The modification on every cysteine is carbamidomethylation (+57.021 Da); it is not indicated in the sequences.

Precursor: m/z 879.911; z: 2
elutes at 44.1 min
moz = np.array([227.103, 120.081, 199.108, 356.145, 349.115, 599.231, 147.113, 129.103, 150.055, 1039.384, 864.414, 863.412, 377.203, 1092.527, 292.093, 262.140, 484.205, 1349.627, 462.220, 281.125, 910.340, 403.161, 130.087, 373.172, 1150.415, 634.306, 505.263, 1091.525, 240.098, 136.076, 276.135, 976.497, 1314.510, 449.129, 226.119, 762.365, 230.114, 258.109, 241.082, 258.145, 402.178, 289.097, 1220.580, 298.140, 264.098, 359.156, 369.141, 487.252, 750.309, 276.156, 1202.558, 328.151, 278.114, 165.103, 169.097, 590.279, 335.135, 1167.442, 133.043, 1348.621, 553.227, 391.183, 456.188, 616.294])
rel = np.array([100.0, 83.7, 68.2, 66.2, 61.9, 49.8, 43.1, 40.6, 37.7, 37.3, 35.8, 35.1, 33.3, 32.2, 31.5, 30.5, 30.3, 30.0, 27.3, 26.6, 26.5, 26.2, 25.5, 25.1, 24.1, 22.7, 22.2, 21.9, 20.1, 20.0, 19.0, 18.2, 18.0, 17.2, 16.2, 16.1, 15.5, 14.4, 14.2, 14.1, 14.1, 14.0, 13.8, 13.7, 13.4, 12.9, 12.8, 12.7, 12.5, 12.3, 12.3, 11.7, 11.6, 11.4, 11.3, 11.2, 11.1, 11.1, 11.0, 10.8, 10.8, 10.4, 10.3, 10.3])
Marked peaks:
ion	m/z
y1-H2O	129.103
y1-NH3	130.087
y1	147.113
y2-H2O	258.145
y2	276.156
y3	377.203
y4-H2O	487.252
y4	505.263
y5-H2O	616.294
y5	634.306
y6	762.365
y7	863.412
y7 iso1	864.414
y8	976.497
y9	1091.525
y10-NH3	1202.558
y11	1348.621
Suggested sequence: (+42.01)-AAPEEQDLTQEQTEK, confident
Mods: acetylation on the N-terminus | Explained intensity: 24% | Cleavages seen: 10 of 14 | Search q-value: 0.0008 | Order not fixed by the main ion series: A1-E4, E5-Q6

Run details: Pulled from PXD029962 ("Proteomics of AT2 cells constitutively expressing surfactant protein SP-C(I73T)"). The sample derives from Mus musculus. Sample details: strain: C57BL/6J; material: isolated lung alveolar type 2 cells; genotype: Sftpc I73T knock-in with Emc3 deletion in AT2 cells (I73T/CreERT;Emc3 flox/flox). Digested with trypsin. The fragmentation method was HCD, and the measurements were made on Q Exactive HF.